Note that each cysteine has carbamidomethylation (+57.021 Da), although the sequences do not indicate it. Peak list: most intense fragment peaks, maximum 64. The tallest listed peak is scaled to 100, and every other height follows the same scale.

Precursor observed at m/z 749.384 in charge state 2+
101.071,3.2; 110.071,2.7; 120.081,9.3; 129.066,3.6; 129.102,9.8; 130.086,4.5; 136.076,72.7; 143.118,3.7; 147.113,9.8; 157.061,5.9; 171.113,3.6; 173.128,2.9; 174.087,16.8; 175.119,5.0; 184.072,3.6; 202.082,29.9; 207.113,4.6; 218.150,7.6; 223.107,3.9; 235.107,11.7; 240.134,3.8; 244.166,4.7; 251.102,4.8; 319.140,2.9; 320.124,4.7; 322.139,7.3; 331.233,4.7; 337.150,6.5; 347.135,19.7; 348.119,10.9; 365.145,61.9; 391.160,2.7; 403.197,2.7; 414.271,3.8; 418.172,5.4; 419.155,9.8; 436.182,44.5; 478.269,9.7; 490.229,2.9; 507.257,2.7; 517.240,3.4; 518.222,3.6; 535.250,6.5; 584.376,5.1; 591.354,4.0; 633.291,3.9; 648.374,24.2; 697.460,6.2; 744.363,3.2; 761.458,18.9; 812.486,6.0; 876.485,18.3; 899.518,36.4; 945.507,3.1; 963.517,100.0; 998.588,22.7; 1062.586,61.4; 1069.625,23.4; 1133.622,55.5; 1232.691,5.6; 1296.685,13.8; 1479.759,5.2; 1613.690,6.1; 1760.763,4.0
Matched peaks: 147.113 is y1 | 218.150 is y2 | 331.233 is y3 | 478.269 is y4 | 591.354 is y5 | 648.374 is y6 | 761.458 is y7 | 876.485 is y8 | 963.517 is y9 | 1062.586 is y10 | 1133.622 is y11 | 1296.685 is y12 | 202.082 is b2 | 365.145 is b3 | 436.182 is b4 | 535.250 is b5 | 129.102 is y1-H2O | 130.086 is y1-NH3 | 414.271 is y4-CH4SO | 584.376 is y6-CH4SO | 697.460 is y7-CH4SO | 812.486 is y8-CH4SO | 899.518 is y9-CH4SO | 945.507 is y9-H2O | 998.588 is y10-CH4SO | 1069.625 is y11-CH4SO | 1232.691 is y12-CH4SO | 184.072 is b2-H2O | 347.135 is b3-H2O | 348.119 is b3-NH3 | 418.172 is b4-H2O | 419.155 is b4-NH3 | 517.240 is b5-H2O | 518.222 is b5-NH3 | 174.087 is a2 | 337.150 is a3 | 507.257 is a5 | 143.118 is int(AV-CO) | 171.113 is int(AV) | 207.113 is int(YA-CO) | 223.107 is int(SY-CO) | 235.107 is int(YA) | 251.102 is int(SY) | 322.139 is int(SYA) | 136.076 is Y immonium
Interpretation: NSYAVSDLGLM[+15.9949]IAK (confidence 0.99)
Mods: oxidation on M11 | Intensity explained: 91% | Measured neutral mass: 1496.753 Da | Residues the ladder does not order: N1-S2

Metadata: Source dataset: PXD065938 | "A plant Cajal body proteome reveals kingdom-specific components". The biological material was derived from Nicotiana benthamiana. Sample details: material: leaf nuclear fractions and isolated Cajal bodies; extract: fluorescence-activated sorted nuclei and particles, crosslink reversed; method: label-free, Orbitrap Exploris 480, top20 HCD; pooled peak list. The enzyme used for digestion was trypsin. The software merged each recognised isotope cluster into one peak at charge 1.